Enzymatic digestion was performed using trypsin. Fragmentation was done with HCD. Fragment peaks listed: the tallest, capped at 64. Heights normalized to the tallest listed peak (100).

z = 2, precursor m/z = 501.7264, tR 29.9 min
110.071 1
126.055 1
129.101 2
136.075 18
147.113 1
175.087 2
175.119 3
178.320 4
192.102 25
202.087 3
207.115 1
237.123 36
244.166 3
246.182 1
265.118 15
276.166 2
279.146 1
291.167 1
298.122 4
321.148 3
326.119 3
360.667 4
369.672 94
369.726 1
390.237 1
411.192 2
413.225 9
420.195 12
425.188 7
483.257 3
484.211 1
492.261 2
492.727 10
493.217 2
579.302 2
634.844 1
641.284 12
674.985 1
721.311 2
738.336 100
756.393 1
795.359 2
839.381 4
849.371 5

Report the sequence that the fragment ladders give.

The precursor at m/z 501.7264, charge 2+, has a neutral mass of 1001.438 Da.

We read the y series from the C-terminus, starting from water plus a proton (19.018):
y1 175.119: +156.101 = R
y2 276.166: +101.047 = T
y3 413.225: +137.059 = H
y4 641.284: +228.059 = C(+125.05)
y5 738.336: +97.052 = P
y6 839.381: +101.045 = T
From the last y ion to the intact peptide (MH+): 163.06 = Y

The match is the peptide YTPC(+125.05)HTR. Its calculated mass is 1001.439 Da.

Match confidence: almost certain
Fragment ions: 175.12: y1 +R, 276.17: y2 +T, 413.23: y3 +H, 641.28: y4 +C(+125.05), 321.15: y4²⁺, 738.34: y5 +P, 369.67: y5²⁺, 839.38: y6 +T, 420.20: y6²⁺, 265.12: b2 +YT, 721.31: y5-NH3, 360.67: y5-H2O²⁺, 411.19: y6-H2O²⁺, 237.12: a2, 492.73: parent-H2O²⁺, 493.22: parent-NH3²⁺, 298.12: internal-PC(+125.05)-CO, 326.12: internal-PC(+125.05), 110.07: imm(H), 136.08: imm(Y)